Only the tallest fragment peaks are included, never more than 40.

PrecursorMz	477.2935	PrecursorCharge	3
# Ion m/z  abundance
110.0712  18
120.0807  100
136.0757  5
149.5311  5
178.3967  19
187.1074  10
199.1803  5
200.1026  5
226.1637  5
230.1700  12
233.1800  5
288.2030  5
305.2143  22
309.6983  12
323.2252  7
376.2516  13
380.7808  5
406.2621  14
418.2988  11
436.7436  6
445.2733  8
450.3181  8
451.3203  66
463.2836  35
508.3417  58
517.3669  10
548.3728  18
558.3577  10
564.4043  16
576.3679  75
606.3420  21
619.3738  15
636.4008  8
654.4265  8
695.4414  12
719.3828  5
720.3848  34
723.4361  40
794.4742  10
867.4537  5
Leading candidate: (tmtpro)-ASLFAQGK(tmtpro) (99%)
Modified residues: a TMTpro tag on the N-terminus and a TMTpro tag on K8 | Mass error: +0.1 ppm | Bonds covered: 7 of 7 | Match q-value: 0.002 | Measured neutral mass: 1428.859 Da | Order not shown by the fragments: none
What each peak is: 120.0807 -> imm(F); 576.3679 -> b(3); 451.3203 -> y(1); 508.3417 -> y(2); 723.4361 -> b(4); 463.2836 -> b(2); 305.2143 -> cleaved tag; 548.3728 -> a(3); 619.3738 -> y(3)-NH3; 376.2516 -> b(1); 695.4414 -> a(4); 794.4742 -> b(5); 558.3577 -> b(3)-H2O; 445.2733 -> b(2)-H2O; 636.4008 -> y(3); 226.1637 -> y(1)++; 200.1026 -> internal-AQ

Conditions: Species: Saccharomyces cerevisiae. Proteins were subjected to digestion with trypsin. Spectra were acquired by HCD fragmentation.